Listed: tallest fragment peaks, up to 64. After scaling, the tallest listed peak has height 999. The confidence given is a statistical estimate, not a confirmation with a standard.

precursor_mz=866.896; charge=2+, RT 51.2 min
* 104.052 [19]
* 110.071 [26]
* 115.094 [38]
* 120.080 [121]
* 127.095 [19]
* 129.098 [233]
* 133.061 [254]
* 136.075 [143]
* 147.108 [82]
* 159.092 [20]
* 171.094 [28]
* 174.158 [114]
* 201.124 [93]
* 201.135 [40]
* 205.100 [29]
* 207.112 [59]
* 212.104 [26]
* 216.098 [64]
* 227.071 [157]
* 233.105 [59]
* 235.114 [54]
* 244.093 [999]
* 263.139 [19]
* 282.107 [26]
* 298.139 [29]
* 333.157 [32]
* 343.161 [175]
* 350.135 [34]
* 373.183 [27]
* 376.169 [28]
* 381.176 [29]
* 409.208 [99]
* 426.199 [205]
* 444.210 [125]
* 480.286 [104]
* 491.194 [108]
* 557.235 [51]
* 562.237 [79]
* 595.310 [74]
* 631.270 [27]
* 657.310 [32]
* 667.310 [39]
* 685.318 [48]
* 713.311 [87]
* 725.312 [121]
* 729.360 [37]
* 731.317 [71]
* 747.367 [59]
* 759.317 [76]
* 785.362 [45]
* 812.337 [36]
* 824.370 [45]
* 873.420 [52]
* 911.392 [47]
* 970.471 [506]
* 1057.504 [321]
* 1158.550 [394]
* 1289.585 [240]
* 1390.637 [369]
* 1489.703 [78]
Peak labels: Imm-M (104.05); Imm-F (120.08); Imm-Y (136.08); internal VT (201.12); a2 (216.10); b2 (244.09); internal YV (263.14); b3 (343.16); internal DAY (350.14); internal PFM (376.17); b4-H2O (426.20); b4 (444.21); y4 (480.29); internal PFMD (491.19); b5-H2O (557.24); internal PFMDA (562.24); y5 (595.31); y7 (873.42); y8 (970.47); y9 (1057.50); y10 (1158.55); y11 (1289.59); y12 (1390.64); y13 (1489.70)
Top candidate: DQVTMTSPFMDAYVK
Match confidence: 0.99
Modified residues: none
Formula: C76H117N17O25S2
Matched intensity: 66%
Bond coverage: 9 of 14
Precursor neutral mass: 1731.777 Da

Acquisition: Protease for the digest: trypsin.